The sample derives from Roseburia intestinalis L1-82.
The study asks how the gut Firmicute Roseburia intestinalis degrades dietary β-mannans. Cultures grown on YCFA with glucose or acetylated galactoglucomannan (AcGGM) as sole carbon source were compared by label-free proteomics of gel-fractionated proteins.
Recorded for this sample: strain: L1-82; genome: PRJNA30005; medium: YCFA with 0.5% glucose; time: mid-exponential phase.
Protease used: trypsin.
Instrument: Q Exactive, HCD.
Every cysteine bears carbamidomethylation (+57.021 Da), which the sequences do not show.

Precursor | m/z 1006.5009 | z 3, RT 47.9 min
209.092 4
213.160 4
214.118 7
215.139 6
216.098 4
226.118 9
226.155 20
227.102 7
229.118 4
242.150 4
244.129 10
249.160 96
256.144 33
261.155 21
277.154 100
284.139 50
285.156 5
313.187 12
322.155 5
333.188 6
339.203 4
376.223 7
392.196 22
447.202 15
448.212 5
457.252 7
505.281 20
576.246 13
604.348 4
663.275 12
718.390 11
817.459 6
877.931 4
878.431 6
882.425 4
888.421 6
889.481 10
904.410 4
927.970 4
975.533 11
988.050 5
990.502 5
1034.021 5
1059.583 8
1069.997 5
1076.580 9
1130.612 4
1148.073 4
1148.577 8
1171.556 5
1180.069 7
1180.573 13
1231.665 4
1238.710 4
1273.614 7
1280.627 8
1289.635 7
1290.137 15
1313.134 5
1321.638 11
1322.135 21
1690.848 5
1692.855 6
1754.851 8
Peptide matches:
1. LYVPWYESPKPEFTGM[Oxidation]TGTVNVLMNK: 99%
Molecular formula: C139H209N31O40S2; Mass error: +3.1 ppm; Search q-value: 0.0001; Observed mass: 3016.481 Da
Ions assigned: b2 = 277.154, a2 = 249.160, int(PW) = 284.139, int(PW-CO) = 256.144, y3 = 392.196, y23++ isotope = 1322.135, y2 = 261.155, y4 = 505.281, int(PK) = 226.155, int(PWY) = 447.202, y23-CH4SO++ isotope = 1290.137, y21++ isotope = 1180.573, int(PWYE) = 576.246, int(SPK) = 313.187, int(PWYES) = 663.275, y23++ = 1321.638, y9 = 975.533, y6 = 718.390, y2-NH3 = 244.129, y10 = 1076.580, y16 = 1754.851, y21-CH4SO++ isotope = 1148.577, y12 = 1280.627, int(VN) = 214.118, y21++ = 1180.069, b3 = 376.223, y23-CH4SO++ = 1289.635, int(PE) = 227.102, y7 = 817.459, y16++ isotope = 878.431, y18++ = 990.502, y19++ = 1034.021, y16-CH4SO = 1690.848, y21-NH3++ = 1171.556, y23-NH3++ = 1313.134, y5 = 604.348, int(VL) = 213.160, y16++ = 877.931, y21-CH4SO++ = 1148.073, int(PE-H2O) = 209.092